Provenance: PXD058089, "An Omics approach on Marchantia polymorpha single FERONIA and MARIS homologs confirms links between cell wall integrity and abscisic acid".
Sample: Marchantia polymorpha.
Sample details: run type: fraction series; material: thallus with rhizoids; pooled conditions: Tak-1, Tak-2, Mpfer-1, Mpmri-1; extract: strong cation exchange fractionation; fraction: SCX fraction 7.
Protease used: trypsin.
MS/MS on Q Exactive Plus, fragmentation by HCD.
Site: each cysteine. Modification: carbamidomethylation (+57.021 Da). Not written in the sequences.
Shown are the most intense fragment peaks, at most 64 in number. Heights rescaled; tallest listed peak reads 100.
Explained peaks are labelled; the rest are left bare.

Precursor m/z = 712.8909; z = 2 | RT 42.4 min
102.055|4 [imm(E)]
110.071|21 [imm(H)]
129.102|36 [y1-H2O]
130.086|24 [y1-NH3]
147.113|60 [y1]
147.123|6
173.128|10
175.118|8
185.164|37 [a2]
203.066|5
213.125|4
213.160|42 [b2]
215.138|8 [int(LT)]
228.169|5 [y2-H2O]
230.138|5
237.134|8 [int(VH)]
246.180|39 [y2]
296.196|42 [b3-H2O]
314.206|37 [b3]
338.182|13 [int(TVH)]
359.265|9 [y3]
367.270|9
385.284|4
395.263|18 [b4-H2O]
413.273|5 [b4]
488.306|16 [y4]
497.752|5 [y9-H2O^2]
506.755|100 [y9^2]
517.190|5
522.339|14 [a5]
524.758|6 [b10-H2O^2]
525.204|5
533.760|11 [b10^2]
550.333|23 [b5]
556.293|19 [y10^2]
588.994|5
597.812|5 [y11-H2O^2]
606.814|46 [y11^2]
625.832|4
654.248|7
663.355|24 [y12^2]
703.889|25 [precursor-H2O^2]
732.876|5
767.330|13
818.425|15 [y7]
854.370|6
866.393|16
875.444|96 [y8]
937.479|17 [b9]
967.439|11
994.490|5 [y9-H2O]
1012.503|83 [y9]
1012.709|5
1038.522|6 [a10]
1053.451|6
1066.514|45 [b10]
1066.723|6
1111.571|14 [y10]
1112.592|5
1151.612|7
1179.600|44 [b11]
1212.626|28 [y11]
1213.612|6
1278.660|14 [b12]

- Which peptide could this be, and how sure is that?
  #1 VLTVHGSQDEIVK: 0.99